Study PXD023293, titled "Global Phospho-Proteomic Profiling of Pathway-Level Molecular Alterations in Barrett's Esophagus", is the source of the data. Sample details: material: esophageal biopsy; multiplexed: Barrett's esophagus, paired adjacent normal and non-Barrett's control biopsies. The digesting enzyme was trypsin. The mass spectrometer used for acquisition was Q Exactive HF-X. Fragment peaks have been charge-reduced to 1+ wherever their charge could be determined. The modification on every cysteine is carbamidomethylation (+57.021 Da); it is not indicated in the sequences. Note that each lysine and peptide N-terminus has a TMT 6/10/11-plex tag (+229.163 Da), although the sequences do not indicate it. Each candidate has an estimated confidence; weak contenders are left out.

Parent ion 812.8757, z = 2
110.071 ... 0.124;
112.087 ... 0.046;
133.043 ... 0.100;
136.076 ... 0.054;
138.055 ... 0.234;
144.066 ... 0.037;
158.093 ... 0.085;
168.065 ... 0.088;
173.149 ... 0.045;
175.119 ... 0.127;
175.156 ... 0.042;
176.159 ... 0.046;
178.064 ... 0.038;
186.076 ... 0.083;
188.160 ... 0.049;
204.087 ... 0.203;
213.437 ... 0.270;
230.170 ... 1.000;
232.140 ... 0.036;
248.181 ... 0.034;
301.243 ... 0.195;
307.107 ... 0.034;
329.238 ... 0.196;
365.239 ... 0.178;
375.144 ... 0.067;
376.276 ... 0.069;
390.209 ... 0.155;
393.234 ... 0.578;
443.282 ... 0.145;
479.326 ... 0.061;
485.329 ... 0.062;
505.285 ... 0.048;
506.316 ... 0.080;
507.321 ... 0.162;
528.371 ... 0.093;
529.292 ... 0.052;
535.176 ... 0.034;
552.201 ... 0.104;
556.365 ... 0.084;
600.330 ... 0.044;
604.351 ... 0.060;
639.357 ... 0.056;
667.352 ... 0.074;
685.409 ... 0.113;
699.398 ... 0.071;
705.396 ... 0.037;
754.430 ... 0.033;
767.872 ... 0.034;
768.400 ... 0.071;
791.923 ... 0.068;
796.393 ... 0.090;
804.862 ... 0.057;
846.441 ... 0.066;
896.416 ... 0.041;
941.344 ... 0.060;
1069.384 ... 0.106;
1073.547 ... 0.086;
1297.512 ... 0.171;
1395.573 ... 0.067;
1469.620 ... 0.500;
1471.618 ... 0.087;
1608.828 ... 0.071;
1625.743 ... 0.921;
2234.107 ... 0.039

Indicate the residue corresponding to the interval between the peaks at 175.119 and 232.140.
The separation is 57.021, consistent with glycine (G) at residue mass 57.021.

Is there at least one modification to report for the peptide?
The answer is no.

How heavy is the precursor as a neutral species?
Result 1623.737 Da; calc: (m/z − 1.00728) × 2.

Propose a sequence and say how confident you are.
VNIECVECCGR (99%)

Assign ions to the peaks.
whole tag	230.170
b1	329.238
a1	301.243
b2	443.282
y1	175.119
b4	685.409
y8	1069.384
y4	552.201
C(cam) immonium	133.043
a3	528.371
b7	1073.547
y1-17	158.093
b3	556.365
y3-17	375.144
R-17 immonium	112.087
y2	232.140
y4-17	535.176